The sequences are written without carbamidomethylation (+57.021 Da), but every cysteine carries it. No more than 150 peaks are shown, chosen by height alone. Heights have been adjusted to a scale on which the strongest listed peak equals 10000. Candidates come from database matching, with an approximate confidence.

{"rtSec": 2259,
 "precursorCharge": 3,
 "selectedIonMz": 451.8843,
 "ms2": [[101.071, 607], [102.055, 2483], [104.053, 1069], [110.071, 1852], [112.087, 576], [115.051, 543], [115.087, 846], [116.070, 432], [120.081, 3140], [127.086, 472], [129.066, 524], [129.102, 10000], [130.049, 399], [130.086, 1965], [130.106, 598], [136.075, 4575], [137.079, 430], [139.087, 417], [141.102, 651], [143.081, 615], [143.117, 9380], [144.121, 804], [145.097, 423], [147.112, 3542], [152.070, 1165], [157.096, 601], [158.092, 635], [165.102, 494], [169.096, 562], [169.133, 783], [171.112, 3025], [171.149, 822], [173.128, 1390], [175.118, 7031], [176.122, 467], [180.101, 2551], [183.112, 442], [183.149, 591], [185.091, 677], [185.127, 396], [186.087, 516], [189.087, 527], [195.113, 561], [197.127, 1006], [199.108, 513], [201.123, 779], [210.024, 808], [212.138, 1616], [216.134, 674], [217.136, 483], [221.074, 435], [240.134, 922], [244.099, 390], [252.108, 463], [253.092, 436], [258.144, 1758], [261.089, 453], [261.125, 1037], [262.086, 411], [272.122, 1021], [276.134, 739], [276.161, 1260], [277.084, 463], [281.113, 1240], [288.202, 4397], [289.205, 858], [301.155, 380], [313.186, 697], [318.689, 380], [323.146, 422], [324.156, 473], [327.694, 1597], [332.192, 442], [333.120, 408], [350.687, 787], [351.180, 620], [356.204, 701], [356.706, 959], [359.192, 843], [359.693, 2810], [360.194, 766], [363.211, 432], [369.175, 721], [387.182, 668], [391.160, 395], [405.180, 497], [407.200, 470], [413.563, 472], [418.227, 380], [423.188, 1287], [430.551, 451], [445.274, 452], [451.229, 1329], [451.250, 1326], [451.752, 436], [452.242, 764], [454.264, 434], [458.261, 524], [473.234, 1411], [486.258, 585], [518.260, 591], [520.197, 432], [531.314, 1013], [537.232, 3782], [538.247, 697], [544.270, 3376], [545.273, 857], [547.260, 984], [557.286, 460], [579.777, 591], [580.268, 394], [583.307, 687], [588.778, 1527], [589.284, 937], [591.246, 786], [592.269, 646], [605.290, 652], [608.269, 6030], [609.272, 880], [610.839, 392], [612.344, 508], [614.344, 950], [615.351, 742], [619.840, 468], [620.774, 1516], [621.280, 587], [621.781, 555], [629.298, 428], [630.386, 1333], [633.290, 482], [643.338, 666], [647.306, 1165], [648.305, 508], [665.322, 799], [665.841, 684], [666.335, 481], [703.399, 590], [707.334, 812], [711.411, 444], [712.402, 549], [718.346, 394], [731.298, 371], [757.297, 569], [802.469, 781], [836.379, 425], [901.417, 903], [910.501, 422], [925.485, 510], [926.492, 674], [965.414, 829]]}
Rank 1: LM(ox)KEEVANM(ox)EK
Confidence in the match: firm, 99%
PTMs: oxidation on M2 and oxidation on M9
Molecular formula: C55H96N14O21S2
Mass error: -0.4 ppm
Intensity explained: 38%
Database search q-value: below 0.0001
Measured neutral mass: 1352.631 Da
Marked peaks:
  102.055 imm E
  104.053 imm M
  129.102 y1-18
  130.086 y1-17
  130.106 y1-18 13C
  147.112 y1
  195.113 b3^2
  197.127 b2-64
  258.144 y2-18
  261.125 b2
  324.156 b5^2
  333.120 int(ANM(ox))
  359.192 y3-64
  369.175 int(KEE-18)
  387.182 int(KEE)
  405.180 y3-18
  423.188 y3
  430.551 precursor-64^3
  454.264 b4-64
  473.234 y4-64
  518.260 b4
  520.197 y4-17
  537.232 y4
  538.247 y9-18^2
  544.270 y5-64
  545.273 y5-64 13C
  547.260 y9^2
  583.307 b5-64
  588.778 y10-64^2
  589.284 y10-64^2 13C
  591.246 y5-17
  608.269 y5
  609.272 y5 13C
  620.774 y10^2
  621.280 y10^2 13C
  621.781 y10^2 13C2
  629.298 b5-18
  643.338 y6-64
  647.306 b5
  648.305 b5 13C
  707.334 y6
  836.379 y7
  901.417 y8-64
  965.414 y8

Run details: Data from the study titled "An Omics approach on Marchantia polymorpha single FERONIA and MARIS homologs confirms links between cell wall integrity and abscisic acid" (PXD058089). Source organism: Marchantia polymorpha. Recorded for this sample: run type: fraction series; material: thallus with rhizoids; pooled conditions: Tak-1, Tak-2, Mpfer-1, Mpmri-1; extract: strong cation exchange fractionation; fraction: SCX fraction 8. Digestion enzyme: trypsin. Spectra were recorded on Q Exactive Plus using HCD fragmentation.